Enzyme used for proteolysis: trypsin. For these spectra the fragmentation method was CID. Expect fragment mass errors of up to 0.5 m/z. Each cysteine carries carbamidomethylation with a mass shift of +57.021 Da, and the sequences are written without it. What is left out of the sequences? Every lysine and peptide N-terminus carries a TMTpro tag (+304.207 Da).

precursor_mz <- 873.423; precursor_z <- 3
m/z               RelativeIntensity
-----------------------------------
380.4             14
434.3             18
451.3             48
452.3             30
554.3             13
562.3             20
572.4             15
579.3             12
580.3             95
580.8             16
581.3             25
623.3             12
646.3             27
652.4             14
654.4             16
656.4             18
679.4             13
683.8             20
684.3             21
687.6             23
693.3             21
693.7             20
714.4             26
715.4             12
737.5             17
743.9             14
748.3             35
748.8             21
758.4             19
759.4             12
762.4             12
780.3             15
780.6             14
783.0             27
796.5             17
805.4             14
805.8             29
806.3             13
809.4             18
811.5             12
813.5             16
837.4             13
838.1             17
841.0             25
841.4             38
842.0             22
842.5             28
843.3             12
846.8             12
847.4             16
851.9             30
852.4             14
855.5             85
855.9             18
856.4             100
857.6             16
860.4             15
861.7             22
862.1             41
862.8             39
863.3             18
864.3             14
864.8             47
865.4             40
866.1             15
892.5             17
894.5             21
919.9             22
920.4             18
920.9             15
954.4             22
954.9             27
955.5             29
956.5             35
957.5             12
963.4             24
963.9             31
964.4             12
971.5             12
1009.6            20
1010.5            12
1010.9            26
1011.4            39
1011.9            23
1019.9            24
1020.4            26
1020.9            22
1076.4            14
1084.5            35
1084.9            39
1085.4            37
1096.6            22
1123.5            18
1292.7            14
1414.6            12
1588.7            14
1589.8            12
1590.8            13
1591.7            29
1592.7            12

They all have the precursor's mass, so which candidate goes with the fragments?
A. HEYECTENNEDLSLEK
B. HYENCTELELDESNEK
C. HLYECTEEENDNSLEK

C
Matching the b and y ions to the spectrum gives 14 for A, 7 for B and 19 for C.

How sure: 99%
What each peak is: 434.3 (y1-NH3) | 451.3 (y1) | 562.3 (y2-H2O or y7 2+) | 580.3 (y2) | 683.8 (b8 2+) | 693.3 (y3) | 748.3 (b9 2+) | 780.3 (y4) | 805.4 (b10 2+) | 847.4 (b4) | 862.8 (b11 2+) | 894.5 (y5) | 919.9 (b12 2+) | 963.9 (b13 2+) | 1009.6 (y6) | 1010.5 (y6 isotope) | 1019.9 (b14 2+) | 1084.9 (b15 2+) | 1123.5 (y7)